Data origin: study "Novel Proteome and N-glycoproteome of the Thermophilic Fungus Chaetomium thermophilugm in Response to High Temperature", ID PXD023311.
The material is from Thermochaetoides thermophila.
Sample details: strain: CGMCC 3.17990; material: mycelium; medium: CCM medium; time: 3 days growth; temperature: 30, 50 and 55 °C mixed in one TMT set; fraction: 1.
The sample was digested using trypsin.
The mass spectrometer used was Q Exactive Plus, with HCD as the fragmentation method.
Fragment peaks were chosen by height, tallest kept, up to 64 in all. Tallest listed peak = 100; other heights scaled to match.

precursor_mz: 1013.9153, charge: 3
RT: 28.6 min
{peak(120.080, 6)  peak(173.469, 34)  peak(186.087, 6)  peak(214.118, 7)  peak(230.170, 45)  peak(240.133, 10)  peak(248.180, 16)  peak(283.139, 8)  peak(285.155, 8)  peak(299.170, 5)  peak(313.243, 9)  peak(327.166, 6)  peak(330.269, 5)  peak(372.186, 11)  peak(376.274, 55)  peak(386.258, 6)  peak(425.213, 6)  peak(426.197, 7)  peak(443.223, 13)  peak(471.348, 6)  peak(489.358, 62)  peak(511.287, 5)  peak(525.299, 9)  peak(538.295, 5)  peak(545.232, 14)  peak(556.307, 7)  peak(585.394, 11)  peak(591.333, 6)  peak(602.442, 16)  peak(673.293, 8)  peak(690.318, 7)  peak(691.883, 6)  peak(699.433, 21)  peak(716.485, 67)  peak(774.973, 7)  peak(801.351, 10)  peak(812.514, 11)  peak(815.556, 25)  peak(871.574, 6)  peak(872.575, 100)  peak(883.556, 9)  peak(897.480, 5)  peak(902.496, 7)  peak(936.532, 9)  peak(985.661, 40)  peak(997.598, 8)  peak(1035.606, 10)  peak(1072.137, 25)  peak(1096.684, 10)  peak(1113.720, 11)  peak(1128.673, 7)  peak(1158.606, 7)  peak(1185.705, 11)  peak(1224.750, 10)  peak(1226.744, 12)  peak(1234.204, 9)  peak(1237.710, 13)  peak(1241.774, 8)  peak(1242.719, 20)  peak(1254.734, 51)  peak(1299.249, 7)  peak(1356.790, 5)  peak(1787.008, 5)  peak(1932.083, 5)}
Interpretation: ASVNALNNLK[+229.1629]PANFDQQLGVNIIK[+229.1629] [near certain, 99%]
Explained intensity: 79% | Bonds covered: 17 of 23 | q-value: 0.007 | Protein's organism: Chaetomium thermophilum | Neutral mass: 3038.724 Da
Interpreted peaks: 376.274 -> y1 | 489.358 -> y2 | 602.442 -> y3 | 716.485 -> y4 | 815.556 -> y5 | 872.575 -> y6 | 985.661 -> y7 | 1113.720 -> y8 | 1241.774 -> y9 | 1356.790 -> y10 | 1072.137 -> y15^2+ | 1128.673 -> y16^2+ | 1185.705 -> y17^2+ | 1242.719 -> y18^2+ | 1299.249 -> y19^2+ | 372.186 -> b4 | 443.223 -> b5 | 556.307 -> b6 | 897.480 -> b9 | 1254.734 -> b10 | 471.348 -> y2-H2O | 1096.684 -> y8-NH3 | 1224.750 -> y9-NH3 | 1234.204 -> y18-NH3^2+ | 240.133 -> b3-H2O | 425.213 -> b5-H2O | 426.197 -> b5-NH3 | 538.295 -> b6-H2O | 1237.710 -> b10-NH3 | 1226.744 -> a10 | 186.087 -> internal-NA | 214.118 -> internal-VN | 283.139 -> internal-PAN | 285.155 -> internal-VNA | 299.170 -> internal-NAL | 545.232 -> internal-PANFD | 585.394 -> internal-NLK[+229.1629] | 673.293 -> internal-PANFDQ | 699.433 -> internal-NNLK[+229.1629] | 120.080 -> immonium F | 230.170 -> whole tag